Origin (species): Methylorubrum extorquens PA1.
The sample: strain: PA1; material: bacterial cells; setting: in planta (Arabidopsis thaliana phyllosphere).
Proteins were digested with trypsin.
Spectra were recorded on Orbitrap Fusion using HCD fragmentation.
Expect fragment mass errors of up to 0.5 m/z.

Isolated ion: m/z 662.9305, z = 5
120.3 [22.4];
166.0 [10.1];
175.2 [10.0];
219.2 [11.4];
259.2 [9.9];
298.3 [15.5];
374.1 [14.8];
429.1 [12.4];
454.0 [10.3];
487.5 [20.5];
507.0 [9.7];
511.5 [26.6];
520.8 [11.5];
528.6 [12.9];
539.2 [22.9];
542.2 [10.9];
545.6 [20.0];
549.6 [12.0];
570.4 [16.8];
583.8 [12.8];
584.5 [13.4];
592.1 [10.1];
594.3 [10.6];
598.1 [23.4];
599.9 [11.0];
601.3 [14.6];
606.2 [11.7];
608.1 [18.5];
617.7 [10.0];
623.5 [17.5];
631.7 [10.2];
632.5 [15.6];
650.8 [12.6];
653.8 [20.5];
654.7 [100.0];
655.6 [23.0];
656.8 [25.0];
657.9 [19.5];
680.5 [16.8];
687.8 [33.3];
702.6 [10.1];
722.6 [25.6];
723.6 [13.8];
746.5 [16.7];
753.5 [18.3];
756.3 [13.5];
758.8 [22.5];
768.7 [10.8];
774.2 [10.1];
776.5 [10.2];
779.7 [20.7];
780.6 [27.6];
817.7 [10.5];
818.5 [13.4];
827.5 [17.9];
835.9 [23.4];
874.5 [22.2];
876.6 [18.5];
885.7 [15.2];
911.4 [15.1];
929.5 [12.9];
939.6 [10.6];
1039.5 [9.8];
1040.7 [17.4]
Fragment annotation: y1 at 175.2 | y5 at 632.5 | y7 at 746.5 | y9 at 874.5 | y10(2+) at 511.5 | b12(2+) at 653.8 | b19(2+) at 1039.5 | b19-NH3(3+) or b19-H2O(3+) at 687.8 | F immonium at 120.3
Rank 1: PDAC(+57.02)VHDTPDTPKTPAC(+57.02)TLVIFGAGGDLTKR
Reliability: 0.90
Elemental formula: C142H228N40O47S2 | Monoisotopic mass: 3309.6122 Da | Precursor mass error: +1.2 ppm | Explained intensity: 16% | Bond coverage: 7 of 30 | Taxon: Methylorubrum extorquens